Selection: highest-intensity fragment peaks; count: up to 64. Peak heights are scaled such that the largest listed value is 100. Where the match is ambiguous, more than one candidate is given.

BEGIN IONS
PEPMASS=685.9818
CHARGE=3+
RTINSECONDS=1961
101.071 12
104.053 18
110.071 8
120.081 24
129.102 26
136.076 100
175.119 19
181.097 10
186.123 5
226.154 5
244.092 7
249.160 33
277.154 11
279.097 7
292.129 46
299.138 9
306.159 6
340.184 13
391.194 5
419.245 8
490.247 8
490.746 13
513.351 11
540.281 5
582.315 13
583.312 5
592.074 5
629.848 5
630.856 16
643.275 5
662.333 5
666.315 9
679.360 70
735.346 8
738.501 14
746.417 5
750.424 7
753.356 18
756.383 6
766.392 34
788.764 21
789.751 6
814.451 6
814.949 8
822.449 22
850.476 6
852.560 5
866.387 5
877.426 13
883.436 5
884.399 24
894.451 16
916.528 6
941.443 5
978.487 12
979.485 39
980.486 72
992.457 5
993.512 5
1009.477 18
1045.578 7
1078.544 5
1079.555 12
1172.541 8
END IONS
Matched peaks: 175.12 y1 +R; 306.16 y2 +M; 419.25 y3 +L; 679.36 y5 +PY; 340.18 y5(2+); 766.39 y6 +S; 894.45 y7 +Q; 1009.48 y8 +D; 1172.54 y9 +Y; 753.36 b7; 884.40 b8 +M; 662.33 y5-NH3; 877.43 y7-NH3; 992.46 y8-NH3; 735.35 b7-H2O; 866.39 b8-H2O; 186.12 int(GK); 244.09 int(DQ); 249.16 int(YL-CO); 277.15 int(YL); 279.10 int(YD); 391.19 int(KFD); 101.07 Q immonium; 104.05 M immonium; 120.08 F immonium; 136.08 Y immonium
Top candidate: FGKFDASMYDQSPYLMR
Probability correct: 99%
Modifications: none
Chemical formula: C93H134N22O27S2
Calculated mass: 2054.9230 Da
Mass error: +0.3 ppm
Bonds covered: 9 of 16
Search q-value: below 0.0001
Species: Akkermansia muciniphila

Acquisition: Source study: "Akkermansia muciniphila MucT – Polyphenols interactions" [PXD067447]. organism=Akkermansia muciniphila ATCC BAA-835. Conditions of this sample: strain: MucT (ATCC BAA-835); material: cells; medium: basal medium; treatment: vehicle control; time: 21 h. Digestion enzyme: trypsin. Acquisition details: instrument Orbitrap Exploris 480, fragmentation HCD.